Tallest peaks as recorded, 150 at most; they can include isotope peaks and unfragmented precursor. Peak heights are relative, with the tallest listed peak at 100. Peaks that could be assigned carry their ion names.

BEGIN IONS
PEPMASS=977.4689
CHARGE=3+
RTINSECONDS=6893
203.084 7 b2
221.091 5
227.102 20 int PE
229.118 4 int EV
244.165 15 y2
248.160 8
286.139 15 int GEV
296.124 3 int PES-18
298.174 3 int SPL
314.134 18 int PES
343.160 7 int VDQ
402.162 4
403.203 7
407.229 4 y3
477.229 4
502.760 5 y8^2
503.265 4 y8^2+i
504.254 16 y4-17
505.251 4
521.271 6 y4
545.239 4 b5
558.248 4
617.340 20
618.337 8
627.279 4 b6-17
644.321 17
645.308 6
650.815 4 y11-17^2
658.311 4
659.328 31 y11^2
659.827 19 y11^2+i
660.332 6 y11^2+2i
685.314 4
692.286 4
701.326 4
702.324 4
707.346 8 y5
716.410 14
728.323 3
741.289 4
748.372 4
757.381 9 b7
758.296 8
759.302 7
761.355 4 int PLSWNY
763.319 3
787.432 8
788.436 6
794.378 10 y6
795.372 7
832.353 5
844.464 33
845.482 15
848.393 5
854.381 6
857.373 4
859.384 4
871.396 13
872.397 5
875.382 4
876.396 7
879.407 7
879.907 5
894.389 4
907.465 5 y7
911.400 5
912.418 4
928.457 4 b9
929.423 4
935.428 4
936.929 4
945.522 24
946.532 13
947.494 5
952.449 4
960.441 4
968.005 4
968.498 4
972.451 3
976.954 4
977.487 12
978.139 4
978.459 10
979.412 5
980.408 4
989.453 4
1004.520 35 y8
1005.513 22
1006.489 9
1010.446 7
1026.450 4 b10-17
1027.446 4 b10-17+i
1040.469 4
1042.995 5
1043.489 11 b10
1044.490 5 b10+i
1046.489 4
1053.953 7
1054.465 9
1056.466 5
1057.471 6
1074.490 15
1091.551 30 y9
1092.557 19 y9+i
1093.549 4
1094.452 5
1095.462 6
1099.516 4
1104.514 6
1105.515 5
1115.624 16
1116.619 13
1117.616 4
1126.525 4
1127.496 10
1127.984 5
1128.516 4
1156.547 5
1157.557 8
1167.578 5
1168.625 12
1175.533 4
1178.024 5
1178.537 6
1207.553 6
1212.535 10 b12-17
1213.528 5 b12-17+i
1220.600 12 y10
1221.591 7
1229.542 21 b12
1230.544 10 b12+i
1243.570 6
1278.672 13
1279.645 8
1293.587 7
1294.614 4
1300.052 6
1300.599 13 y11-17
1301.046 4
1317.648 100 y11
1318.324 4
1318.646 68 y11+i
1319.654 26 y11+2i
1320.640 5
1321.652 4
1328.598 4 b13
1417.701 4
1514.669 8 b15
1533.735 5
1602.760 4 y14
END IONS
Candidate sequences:
1. AMVDQVLNGDGEVADVPESPLSWNYPK, 99%
Precursor error: +1.5 ppm
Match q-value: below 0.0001
From protein: AppA (BATR1942_03325, A0ABM5LVI0)
Location: 317-343
Measured neutral mass: 2929.385 Da
Order taken from the database: A1-M2, V3-Q5, V6-L7, N8-G9, G11-E12, A14-D15, P26-K27

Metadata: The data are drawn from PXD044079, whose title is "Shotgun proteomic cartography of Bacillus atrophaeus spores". Species sampled: Bacillus atrophaeus ATCC 9372. Recorded for this sample: strain: ATCC 9372; material: spores; extract: SDS-PAGE single band, trypsin digest. The digestion used trypsin. MS used: Q Exactive HF.